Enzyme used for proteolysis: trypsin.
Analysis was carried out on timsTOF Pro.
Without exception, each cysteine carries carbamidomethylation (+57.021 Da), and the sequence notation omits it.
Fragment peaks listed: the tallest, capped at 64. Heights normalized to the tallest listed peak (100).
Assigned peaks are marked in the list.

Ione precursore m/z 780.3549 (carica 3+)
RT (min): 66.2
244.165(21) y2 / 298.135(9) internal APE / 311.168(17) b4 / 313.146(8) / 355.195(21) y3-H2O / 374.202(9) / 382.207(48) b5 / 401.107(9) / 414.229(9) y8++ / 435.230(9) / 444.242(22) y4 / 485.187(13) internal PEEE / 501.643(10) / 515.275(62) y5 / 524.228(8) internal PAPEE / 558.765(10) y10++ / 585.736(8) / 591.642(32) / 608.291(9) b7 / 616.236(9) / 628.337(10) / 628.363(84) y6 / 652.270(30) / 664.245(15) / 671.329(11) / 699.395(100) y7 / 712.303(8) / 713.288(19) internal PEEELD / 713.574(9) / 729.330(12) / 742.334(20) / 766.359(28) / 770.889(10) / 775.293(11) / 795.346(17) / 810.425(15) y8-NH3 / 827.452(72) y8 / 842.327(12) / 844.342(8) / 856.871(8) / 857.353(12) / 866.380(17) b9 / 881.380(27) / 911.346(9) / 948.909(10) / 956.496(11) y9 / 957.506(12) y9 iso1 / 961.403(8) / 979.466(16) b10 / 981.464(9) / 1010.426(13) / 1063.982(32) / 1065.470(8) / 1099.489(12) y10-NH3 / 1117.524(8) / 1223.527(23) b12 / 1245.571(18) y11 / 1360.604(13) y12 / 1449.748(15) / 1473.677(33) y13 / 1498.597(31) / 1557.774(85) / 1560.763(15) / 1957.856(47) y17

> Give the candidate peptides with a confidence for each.
AAAPAPEEELDECEQALAAEPK
Probability correct: 0.99

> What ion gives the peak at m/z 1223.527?
m/z 1223.527 is b12: the first 12 residues (AAAPAPEEELDE), charge 1+.

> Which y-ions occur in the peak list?
y2, y4, y5, y6, y7, y8, y9, y10, y11, y12, y13 and y17.